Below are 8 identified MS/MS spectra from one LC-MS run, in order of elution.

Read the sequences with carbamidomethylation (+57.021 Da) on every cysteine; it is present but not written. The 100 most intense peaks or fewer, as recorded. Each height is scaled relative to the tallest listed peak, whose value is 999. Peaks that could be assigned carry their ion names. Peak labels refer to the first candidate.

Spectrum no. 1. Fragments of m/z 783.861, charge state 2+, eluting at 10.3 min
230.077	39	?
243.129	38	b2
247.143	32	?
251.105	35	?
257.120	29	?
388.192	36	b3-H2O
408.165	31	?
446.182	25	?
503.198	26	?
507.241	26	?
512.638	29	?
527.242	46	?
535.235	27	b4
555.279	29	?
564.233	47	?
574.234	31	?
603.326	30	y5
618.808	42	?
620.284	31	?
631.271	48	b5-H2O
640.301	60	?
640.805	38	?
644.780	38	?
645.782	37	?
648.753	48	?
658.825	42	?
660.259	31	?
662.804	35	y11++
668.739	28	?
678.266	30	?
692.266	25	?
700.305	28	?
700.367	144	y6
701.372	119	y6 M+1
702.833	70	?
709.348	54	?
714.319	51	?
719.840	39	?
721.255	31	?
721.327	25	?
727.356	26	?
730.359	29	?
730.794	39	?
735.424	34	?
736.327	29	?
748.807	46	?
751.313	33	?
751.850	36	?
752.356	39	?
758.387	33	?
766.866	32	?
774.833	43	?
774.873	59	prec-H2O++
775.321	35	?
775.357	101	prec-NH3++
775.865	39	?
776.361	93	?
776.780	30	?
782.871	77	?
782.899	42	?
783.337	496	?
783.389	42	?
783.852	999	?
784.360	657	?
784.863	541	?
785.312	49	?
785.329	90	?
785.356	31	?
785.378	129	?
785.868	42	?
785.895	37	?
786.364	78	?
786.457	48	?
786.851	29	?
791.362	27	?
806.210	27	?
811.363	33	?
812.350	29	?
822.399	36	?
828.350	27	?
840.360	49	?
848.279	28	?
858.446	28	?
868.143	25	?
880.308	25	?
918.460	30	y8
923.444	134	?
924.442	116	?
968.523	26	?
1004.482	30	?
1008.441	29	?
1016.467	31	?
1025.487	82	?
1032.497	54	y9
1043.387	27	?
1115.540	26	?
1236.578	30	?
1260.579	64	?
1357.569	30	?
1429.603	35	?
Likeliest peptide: EIYENM[Oxidation]APGENKR (high)
Share of listed intensity explained: 10%; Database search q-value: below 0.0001; Protein match: 26S proteasome non-ATPase regulatory subunit 2 (PSMD2, Q13200); Protein's organism: Homo sapiens; Residues the ladder does not order: E1-I2, Y3-E4, M6-A7, G9-R13

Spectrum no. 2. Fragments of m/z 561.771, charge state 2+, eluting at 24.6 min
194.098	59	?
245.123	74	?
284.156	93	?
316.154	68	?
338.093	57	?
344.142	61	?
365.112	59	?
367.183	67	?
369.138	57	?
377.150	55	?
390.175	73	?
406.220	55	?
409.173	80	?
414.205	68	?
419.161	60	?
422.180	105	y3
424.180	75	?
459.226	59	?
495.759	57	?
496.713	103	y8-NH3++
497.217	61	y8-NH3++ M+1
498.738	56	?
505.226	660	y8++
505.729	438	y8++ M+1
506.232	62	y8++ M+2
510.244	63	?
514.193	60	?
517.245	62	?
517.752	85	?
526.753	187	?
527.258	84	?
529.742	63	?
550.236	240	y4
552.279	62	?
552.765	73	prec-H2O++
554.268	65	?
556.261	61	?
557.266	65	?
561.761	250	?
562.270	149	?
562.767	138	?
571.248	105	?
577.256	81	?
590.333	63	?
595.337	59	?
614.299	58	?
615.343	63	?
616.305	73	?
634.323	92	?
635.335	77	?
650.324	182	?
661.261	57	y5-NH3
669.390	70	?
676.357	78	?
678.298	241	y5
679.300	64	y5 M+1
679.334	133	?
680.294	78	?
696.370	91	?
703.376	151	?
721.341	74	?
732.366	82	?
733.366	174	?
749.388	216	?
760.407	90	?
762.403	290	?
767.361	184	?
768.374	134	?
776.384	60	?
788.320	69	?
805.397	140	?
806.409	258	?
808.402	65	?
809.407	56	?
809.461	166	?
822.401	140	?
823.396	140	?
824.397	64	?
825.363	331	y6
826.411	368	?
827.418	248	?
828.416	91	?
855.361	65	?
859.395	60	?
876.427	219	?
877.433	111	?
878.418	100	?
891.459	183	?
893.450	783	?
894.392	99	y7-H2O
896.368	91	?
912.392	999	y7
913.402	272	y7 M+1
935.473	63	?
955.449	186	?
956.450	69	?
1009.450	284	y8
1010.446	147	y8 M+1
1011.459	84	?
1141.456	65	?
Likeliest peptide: LPSFQQSCR (high)
Share of listed intensity explained: 31%; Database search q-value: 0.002; Protein match: Conserved oligomeric Golgi complex subunit 8 (COG8, Q96MW5); Protein's organism: Homo sapiens; Residues the ladder does not order: S7-R9

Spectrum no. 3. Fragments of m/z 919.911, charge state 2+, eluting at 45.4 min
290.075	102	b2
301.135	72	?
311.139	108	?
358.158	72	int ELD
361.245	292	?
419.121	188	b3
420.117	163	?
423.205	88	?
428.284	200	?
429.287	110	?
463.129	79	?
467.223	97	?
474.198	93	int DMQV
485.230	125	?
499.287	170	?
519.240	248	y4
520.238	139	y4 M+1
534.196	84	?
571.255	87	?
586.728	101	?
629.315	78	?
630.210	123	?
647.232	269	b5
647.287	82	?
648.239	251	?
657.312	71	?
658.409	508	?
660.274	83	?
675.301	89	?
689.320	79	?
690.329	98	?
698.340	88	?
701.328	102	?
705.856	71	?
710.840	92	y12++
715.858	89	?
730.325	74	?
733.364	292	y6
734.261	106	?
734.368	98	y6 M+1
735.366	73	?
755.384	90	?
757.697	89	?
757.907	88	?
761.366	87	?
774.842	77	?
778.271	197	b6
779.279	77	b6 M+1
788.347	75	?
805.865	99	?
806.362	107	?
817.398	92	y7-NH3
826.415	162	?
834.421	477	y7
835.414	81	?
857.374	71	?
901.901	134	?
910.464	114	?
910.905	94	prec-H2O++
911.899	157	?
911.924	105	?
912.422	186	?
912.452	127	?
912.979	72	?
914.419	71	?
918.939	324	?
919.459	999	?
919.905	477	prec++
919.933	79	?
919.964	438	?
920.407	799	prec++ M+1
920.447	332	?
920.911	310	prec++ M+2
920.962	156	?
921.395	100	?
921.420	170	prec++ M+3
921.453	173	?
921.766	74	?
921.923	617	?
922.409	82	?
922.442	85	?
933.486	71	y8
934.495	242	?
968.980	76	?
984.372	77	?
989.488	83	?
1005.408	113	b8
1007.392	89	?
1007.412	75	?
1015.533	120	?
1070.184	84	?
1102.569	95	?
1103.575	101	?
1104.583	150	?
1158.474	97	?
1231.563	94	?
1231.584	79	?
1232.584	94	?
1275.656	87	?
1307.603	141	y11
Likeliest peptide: CEELDMQVTTLQDEK (high)
Share of listed intensity explained: 30%; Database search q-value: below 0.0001; Protein match: Protein Hook homolog 1 (HOOK1, Q9UJC3); Protein's organism: Homo sapiens; Residues the ladder does not order: C1-E2, T10-L11, Q12-K15
Further peaks fit a co-eluting peptide: SQIFSTASDNQPTVTIK [z=2] - y3 = 361.245, y6 = 658.409, b7 = 735.366, y9 = 1015.533, y10 = 1102.569

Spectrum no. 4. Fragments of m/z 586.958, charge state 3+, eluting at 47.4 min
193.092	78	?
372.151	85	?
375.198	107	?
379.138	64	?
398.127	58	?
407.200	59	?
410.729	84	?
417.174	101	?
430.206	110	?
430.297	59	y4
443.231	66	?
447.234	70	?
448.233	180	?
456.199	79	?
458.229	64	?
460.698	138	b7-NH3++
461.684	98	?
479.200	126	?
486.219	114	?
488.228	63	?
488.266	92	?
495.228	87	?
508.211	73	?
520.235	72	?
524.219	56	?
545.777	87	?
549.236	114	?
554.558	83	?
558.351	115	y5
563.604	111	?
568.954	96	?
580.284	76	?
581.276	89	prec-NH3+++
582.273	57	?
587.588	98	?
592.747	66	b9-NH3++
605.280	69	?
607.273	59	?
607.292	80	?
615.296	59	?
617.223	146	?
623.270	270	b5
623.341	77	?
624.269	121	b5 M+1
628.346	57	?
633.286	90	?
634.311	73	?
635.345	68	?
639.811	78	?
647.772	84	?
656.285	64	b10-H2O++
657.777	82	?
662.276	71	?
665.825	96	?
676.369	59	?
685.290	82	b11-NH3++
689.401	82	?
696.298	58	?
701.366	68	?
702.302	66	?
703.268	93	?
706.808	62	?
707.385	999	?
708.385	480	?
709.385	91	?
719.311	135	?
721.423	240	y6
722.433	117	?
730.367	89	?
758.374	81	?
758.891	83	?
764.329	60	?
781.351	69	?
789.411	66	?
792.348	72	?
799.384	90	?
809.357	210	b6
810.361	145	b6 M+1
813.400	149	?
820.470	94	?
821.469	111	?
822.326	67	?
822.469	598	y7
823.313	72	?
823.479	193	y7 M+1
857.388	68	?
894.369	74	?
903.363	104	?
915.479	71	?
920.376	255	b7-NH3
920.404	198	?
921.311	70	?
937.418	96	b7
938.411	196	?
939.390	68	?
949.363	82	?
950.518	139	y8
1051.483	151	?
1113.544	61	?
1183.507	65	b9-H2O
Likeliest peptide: QHEVEWQTYQGILK (fairly high)
Share of listed intensity explained: 26%; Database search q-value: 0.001; Protein match: Transmembrane protein 62 (TMEM62, Q0P6H9); Protein's organism: Homo sapiens; Residues the ladder does not order: Q1-E5, G11-K14

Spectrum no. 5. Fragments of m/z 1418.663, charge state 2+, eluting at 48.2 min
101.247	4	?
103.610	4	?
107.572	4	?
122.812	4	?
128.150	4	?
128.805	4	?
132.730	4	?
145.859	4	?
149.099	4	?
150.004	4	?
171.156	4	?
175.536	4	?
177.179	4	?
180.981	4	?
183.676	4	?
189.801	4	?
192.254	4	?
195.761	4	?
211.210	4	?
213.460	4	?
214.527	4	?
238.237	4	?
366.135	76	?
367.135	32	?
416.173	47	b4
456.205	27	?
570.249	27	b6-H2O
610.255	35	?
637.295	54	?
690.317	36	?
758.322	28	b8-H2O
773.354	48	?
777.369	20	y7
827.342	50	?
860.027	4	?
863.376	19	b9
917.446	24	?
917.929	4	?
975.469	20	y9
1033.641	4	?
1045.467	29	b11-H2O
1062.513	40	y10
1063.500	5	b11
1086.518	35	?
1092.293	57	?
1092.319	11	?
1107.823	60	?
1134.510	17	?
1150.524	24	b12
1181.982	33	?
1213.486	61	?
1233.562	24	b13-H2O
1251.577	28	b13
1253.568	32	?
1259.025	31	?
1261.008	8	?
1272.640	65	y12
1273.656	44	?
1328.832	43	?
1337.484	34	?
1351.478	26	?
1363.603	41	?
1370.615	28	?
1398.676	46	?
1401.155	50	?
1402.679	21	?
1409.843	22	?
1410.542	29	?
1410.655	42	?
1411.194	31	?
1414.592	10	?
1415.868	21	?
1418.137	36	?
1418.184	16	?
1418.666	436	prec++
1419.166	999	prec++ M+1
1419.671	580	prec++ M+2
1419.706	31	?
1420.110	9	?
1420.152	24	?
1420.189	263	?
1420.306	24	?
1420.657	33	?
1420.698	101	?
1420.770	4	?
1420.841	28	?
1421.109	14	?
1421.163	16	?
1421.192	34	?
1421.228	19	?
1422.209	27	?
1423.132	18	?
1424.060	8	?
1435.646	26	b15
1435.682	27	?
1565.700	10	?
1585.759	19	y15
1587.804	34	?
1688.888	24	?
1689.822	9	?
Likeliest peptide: NSVDTATSSSLSTPSEPLSPTSSLGEER (fairly high)
Share of listed intensity explained: 53%; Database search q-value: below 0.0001; Protein match: Glycogen [starch] synthase, muscle (GYS1, P13807); Protein's organism: Homo sapiens; Residues the ladder does not order: N1-D4, T5-S9, S10-L11, P14-S15, P17-L18, P20-T21, S22-R28

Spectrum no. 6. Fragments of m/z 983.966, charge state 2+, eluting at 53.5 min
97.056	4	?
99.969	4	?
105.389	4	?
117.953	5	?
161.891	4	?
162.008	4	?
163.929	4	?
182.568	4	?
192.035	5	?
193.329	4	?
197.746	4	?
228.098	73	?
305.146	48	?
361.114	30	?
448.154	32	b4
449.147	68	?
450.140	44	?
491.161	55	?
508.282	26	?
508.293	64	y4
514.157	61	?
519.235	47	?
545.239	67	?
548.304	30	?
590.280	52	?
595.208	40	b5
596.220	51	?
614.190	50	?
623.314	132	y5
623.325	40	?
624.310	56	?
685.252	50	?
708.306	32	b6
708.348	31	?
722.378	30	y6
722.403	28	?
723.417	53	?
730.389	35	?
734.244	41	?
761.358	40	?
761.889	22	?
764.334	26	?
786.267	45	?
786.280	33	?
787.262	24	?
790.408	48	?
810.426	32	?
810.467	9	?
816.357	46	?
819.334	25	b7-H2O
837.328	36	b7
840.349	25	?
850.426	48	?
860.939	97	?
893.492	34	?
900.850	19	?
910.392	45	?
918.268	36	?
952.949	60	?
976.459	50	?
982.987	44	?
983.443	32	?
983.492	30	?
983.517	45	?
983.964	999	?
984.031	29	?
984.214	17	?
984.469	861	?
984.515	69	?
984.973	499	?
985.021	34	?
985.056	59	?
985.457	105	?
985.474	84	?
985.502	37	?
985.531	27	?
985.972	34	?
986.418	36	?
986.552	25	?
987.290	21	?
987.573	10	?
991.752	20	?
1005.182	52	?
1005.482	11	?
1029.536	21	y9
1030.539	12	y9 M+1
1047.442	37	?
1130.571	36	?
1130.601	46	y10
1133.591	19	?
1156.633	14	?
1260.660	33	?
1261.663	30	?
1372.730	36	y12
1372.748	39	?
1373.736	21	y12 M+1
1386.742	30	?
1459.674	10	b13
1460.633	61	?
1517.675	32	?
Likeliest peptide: SCAEFIETHGIVDGIYR (high)
Share of listed intensity explained: 9%; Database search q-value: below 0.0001; Protein match: Rho GTPase-activating protein 31 (ARHGAP31, Q2M1Z3); Protein's organism: Homo sapiens; Residues the ladder does not order: S1-E4, H9-I11, G14-R17

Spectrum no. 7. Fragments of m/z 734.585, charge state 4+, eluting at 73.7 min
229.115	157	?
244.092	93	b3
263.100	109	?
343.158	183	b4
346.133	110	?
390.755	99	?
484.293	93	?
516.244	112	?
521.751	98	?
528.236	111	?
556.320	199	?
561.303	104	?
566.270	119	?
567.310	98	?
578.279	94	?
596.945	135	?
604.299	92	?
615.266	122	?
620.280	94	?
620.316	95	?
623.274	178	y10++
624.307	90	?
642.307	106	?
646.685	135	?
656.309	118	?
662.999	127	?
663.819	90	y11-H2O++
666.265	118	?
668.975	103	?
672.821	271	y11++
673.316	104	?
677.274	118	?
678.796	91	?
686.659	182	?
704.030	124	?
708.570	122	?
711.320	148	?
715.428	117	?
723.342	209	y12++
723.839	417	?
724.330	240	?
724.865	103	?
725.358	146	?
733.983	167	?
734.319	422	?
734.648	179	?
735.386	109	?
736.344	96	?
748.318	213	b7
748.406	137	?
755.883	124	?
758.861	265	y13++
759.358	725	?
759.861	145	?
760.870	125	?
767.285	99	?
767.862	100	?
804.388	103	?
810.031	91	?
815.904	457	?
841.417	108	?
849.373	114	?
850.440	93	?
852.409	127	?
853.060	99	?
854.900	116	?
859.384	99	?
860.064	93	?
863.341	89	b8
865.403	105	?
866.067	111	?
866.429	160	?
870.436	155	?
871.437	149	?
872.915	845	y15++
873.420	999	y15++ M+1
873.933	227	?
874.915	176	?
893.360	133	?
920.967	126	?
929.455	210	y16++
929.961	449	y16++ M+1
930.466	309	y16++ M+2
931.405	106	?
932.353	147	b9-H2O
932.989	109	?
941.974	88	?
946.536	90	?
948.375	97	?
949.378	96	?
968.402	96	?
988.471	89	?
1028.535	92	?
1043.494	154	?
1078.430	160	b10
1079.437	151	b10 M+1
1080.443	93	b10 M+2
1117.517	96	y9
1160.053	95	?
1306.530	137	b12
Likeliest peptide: ADGVFEEDSQIDIATVQDMLSSHHYK (fairly high)
Share of listed intensity explained: 32%; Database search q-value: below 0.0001; Protein match: Target of rapamycin complex 2 subunit MAPKAP1 (MAPKAP1, Q9BPZ7); Protein's organism: Homo sapiens; Residues the ladder does not order: A1-G3, F5-E7, S9-Q10, D18-K26

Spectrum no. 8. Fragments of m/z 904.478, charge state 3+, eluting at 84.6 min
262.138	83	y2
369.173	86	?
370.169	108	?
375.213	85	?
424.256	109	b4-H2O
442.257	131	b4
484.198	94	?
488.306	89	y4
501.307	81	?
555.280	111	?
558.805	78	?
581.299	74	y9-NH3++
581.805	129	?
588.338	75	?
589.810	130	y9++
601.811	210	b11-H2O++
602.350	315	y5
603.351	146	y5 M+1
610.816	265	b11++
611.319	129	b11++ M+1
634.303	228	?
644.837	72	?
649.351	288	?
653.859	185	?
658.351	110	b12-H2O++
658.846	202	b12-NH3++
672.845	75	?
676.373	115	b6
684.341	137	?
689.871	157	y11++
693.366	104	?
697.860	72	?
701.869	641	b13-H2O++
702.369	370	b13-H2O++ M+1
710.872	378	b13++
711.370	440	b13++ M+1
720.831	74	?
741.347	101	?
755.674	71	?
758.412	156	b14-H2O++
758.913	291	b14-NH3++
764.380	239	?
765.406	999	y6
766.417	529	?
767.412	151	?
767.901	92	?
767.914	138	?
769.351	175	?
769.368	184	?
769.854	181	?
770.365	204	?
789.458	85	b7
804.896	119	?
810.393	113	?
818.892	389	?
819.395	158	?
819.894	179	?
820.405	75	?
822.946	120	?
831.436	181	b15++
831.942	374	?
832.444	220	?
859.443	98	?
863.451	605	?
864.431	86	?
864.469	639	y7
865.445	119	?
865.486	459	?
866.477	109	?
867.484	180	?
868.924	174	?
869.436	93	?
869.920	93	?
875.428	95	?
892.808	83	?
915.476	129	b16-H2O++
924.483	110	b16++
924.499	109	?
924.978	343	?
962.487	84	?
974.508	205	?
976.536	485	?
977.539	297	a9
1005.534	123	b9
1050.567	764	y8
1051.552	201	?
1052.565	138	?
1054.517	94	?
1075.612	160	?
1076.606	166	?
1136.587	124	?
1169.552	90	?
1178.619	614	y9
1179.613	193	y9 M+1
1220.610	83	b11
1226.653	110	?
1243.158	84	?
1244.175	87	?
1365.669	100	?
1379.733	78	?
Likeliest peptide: NITLPHLESQSLSIQWVYNILDK (high)
Share of listed intensity explained: 45%; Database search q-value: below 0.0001; Protein match: m7GpppX diphosphatase (DCPS, Q96C86); Protein's organism: Homo sapiens; Residues the ladder does not order: N1-L4, P5-H6, E8-S9, Q10-S11, D22-K23
Further peaks fit a co-eluting peptide: DFVDHIDLVDPVDGVVLVDPEYLK [z=3] - y5 = 649.351, y6 = 764.380, y7 = 863.451, y8 = 976.536, b9 = 1054.517, b12 = 1365.669

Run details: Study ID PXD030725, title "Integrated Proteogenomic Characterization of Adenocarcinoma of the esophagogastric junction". The sample analysed here came from Homo sapiens. Recorded for this sample: material: esophagogastric junction tissue. For digestion, trypsin was used. Mass spectrometer used: autoflex.